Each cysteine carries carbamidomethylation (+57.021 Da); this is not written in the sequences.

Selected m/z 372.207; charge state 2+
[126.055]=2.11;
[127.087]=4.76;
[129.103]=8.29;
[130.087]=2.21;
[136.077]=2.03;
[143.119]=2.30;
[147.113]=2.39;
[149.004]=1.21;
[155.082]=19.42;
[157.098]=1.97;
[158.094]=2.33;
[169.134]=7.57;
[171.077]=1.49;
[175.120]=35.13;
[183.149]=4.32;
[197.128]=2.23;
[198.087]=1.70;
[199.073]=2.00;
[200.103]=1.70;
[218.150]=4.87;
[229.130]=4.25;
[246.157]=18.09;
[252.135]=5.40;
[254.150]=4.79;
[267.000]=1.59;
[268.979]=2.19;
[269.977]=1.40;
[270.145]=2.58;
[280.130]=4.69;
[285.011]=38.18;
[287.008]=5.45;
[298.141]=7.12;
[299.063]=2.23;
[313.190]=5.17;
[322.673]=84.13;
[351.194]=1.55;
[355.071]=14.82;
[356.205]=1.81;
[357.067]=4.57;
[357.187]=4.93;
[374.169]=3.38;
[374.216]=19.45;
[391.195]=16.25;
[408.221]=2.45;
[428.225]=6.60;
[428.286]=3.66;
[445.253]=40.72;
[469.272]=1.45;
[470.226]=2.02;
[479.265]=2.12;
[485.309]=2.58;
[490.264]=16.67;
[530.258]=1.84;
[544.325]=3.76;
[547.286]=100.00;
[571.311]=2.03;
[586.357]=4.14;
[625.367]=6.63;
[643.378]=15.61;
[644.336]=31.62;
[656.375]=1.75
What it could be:
1. VPGVTDR 0.99
Calculated monoisotopic mass: 742.3974 Da | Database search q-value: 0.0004 | Precursor neutral mass: 742.399 Da | Residues whose order the peaks leave open: T5-D6
Peak annotations: 127.087: internal PG-CO, 129.103: internal GV-CO, 155.082: internal PG, 157.098: internal GV, 158.094: y1-NH3, 169.134: a2, 175.120: y1, 197.128: b2, 254.150: b3, 322.673: y6^2, 374.169: y3-NH3, 391.195: y3, 470.226: internal PGVTD, 490.264: y4, 530.258: y5-NH3, 547.286: y5, 644.336: y6

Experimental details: Species: Arabidopsis thaliana. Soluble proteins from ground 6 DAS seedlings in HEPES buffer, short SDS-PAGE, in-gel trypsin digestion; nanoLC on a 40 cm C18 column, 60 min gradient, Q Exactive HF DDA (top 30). Experimental condition: strain: Col-0; genotype: wild type; material: seedlings (cotyledons); treatment: none (no lincomycin); time: 6 days after sowing; extract: soluble protein fraction. Enzymatic digestion was performed using trypsin.